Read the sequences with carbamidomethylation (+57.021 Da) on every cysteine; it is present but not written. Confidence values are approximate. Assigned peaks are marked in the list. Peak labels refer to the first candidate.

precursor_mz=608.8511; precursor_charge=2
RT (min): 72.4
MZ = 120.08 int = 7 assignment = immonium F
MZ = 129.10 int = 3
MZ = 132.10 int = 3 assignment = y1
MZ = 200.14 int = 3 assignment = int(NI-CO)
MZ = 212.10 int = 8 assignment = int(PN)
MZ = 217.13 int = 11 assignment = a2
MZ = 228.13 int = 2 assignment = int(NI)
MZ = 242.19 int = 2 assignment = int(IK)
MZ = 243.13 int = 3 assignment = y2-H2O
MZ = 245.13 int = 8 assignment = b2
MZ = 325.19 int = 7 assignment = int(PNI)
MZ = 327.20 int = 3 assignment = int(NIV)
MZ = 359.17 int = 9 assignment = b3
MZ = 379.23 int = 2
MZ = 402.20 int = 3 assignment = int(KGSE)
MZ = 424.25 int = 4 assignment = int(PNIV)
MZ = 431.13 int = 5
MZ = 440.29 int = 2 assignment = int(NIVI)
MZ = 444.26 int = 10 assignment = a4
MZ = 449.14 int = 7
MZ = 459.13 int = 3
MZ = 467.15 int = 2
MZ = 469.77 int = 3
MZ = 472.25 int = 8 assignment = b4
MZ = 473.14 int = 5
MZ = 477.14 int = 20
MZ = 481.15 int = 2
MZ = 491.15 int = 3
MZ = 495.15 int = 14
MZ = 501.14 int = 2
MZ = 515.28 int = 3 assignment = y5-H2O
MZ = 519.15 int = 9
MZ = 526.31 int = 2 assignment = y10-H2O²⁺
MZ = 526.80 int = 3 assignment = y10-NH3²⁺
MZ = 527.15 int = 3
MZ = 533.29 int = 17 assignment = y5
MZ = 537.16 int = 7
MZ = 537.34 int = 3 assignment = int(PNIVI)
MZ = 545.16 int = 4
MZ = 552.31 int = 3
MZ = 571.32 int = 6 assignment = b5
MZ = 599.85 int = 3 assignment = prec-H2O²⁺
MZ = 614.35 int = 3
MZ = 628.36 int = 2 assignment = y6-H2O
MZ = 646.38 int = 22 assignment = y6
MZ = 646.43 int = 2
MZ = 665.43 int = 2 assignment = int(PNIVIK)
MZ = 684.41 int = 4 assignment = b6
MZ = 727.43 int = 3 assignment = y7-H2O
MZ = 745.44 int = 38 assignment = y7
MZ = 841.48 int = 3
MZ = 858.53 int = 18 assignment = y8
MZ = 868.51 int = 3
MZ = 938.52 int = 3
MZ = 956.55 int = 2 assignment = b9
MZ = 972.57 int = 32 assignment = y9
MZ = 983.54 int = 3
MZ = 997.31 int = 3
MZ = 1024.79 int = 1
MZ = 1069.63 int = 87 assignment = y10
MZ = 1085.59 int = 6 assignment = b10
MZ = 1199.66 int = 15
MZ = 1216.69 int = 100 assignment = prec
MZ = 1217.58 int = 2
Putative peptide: FPNIVIKGSEL
Est. probability: 0.99
Mods: none | Elemental formula: C57H93N13O16 | Mass error: +1.1 ppm | Protein match: Pre-mRNA-processing-splicing factor 8 (PRPF8, Q6P2Q9) | Taxon: Homo sapiens | Measured neutral mass: 1215.688 Da | Order not shown by the fragments: K7-S9

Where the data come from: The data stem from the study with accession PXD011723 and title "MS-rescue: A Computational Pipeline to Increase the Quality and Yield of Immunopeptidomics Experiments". This sample is of Homo sapiens origin. Sample details: strain: Jurkat; material: cells; health: T-cell acute lymphoblastic leukemia; treatment: lysis with Triton X-100; dose: 0.113% (w/v); detergent concentration: high relative to critical micelle concentration; extract: HLA class I immunoprecipitation (W6/32); fraction: pooled odd fractions. No protease was used to prepare these peptides. Source instrument: Orbitrap Fusion Lumos.